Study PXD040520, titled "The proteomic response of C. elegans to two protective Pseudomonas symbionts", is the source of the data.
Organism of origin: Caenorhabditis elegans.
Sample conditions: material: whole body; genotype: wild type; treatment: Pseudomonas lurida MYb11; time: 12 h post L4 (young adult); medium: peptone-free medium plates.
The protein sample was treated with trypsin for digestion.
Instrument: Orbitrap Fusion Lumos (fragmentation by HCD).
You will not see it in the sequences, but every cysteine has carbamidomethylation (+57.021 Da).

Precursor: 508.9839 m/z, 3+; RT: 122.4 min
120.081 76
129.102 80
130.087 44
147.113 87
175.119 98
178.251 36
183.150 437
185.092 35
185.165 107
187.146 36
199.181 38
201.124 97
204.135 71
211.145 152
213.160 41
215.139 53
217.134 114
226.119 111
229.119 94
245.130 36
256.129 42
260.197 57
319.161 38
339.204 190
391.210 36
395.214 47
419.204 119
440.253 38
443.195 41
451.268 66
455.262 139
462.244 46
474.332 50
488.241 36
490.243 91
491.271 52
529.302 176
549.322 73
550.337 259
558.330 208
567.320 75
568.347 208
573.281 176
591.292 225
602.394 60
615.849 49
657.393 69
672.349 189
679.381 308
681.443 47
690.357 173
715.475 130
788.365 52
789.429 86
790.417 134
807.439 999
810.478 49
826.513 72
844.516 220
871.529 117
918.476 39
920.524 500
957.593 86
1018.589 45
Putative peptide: KTPQILELQTILK
Chance of being right: 0.99
Close rivals: none close
Precursor error: +0.8 ppm | Explained intensity: 21% | Protein: Phosphoribosyltransferase domain-containing protein (C47B2.2, Q9U3L5) | Location: 42-54 | Species: Caenorhabditis elegans | Precursor neutral mass: 1523.930 Da
Peak labels: y1-H2O at 129.102, y1-NH3 at 130.087, y1 at 147.113, y3²⁺ at 187.146, y2 at 260.197, b4 at 455.262, y4 at 474.332, b5-H2O at 550.337, b5 at 568.347, y5 at 602.394, b6 at 681.443, y6 at 715.475, b7 at 810.478, y7-H2O at 826.513, y7 at 844.516, y8 at 957.593